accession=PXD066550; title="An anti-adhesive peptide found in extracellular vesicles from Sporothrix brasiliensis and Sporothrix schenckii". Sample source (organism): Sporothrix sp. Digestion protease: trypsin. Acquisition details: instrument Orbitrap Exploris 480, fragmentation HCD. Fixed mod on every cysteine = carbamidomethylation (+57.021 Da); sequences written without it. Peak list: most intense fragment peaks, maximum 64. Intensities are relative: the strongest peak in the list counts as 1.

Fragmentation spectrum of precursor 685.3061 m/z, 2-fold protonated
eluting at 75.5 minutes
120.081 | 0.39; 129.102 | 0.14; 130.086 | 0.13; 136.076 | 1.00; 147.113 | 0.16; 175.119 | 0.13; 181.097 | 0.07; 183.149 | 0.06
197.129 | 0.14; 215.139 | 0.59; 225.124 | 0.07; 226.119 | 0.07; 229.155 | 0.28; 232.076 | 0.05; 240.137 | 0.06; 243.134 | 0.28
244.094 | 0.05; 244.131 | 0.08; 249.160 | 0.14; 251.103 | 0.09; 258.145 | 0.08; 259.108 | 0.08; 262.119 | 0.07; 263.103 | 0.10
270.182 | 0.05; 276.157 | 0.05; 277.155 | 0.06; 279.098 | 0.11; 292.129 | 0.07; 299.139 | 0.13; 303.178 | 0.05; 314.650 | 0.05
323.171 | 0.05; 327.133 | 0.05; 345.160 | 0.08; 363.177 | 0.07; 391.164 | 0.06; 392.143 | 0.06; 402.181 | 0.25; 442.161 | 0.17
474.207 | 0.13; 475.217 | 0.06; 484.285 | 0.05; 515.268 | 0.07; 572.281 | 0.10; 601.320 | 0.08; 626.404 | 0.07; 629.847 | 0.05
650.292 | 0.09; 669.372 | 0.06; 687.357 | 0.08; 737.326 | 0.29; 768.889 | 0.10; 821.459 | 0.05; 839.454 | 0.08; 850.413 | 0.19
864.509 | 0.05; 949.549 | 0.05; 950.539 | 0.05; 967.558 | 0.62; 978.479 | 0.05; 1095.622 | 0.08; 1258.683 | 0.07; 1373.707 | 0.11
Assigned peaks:
* 175.12 = y(1)+ +R
* 303.18 = y(3)+ +AG
* 650.29 = y(6)+ +SME
* 737.33 = y(7)+ +S
* 850.41 = y(8)+ +L
* 978.48 = y(9)+ +Q
* 392.14 = b(3)+ +[Acetyl]-SFD
* 259.11 = b(2)-H2O+
* 120.08 = F immonium
ID: [Acetyl]-SFDQLSSMEAGR (confidence 99%)
Mods: acetylation on the N-terminus | Monoisotopic mass: 1368.5980 Da | Matched intensity: 16% | Bond coverage: 6 of 11 | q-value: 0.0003 | Measured neutral mass: 1368.598 Da